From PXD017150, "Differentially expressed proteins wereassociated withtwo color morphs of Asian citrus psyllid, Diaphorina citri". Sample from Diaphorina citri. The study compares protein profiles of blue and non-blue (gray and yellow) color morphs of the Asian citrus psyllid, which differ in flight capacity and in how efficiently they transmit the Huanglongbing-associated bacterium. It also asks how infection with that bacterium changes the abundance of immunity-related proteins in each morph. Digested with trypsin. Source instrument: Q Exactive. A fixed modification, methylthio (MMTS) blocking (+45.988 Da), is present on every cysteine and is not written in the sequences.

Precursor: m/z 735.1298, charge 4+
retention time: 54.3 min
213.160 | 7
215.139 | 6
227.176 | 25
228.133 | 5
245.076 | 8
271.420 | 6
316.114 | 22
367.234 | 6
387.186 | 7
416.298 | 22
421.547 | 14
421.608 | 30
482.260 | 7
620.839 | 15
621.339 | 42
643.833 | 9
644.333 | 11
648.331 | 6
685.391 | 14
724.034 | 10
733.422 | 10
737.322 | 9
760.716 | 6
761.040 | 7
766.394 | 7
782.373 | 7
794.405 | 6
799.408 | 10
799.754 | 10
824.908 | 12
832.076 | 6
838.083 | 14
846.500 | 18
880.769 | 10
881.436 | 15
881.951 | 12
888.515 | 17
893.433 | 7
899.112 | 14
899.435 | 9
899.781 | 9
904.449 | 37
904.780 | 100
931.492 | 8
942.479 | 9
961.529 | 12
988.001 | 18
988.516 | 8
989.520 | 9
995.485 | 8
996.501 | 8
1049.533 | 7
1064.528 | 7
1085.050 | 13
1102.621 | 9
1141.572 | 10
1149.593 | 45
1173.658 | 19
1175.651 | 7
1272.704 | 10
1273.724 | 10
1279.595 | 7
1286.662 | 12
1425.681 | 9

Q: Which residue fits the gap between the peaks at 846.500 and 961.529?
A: That is a gap of 115.029, so it matches aspartate (D) (residue mass 115.027).

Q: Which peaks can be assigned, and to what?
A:
ion	m/z
b2	227.176
internal AED	316.114
y3	416.298
y11^2	643.833
y11^2 M+1	644.333
y6	733.422
y20^3	766.394
y21^3	799.408
y14^2	824.908
y7	846.500
y23^3	880.769
y15^2	881.436
y24^3	904.449
y24^3 M+1	904.780
y8	961.529
y17^2	988.001
y19^2	1085.050
y10	1149.593
y11	1286.662

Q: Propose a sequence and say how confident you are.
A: LIAEDVQGHNVLTNFHGMDLTTDKLR
Assignment confidence: very high
Also possible: none

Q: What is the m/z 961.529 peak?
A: m/z 961.529 is y8: the last 8 residues (DLTTDKLR), charge 1+.

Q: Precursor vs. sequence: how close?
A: Error in ppm: +2.9 (calculated m/z 735.1276).

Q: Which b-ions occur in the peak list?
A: b2.